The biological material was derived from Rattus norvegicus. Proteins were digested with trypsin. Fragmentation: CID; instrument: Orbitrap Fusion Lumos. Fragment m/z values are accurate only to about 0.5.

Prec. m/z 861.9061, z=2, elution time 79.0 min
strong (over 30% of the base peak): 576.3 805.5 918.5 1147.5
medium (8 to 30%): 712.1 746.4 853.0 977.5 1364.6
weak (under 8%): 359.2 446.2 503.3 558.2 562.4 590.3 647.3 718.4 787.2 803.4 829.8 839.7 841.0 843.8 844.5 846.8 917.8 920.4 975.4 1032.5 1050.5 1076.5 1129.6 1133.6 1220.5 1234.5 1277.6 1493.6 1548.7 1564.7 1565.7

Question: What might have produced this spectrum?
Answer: [TMT6plex]-ESGSGVGDGGDSGSGLR
Confidence in the match: very high, 99%
Competing matches: none in contention

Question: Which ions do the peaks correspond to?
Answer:
m/z 918.5: b_8
m/z 805.5: y_9
m/z 576.3: y_6
m/z 1147.5: b_11
m/z 853.0: parent-H2O 2+
m/z 746.4: b_6
m/z 977.5: y_11
m/z 1364.6: y_16
m/z 718.4: a_6
m/z 647.3: b_5
m/z 1277.6: y_15
m/z 1133.6: y_13
m/z 590.3: b_4
m/z 803.4: b_7
m/z 359.2: b_1
m/z 1548.7: b_16
m/z 1076.5: y_12
m/z 446.2: b_2
m/z 920.4: y_10
m/z 1129.6: b_11-H2O
m/z 1032.5: b_10
m/z 1220.5: y_14
m/z 503.3: b_3
m/z 1234.5: b_12
m/z 562.4: a_4
m/z 975.4: b_9

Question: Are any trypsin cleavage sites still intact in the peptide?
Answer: No.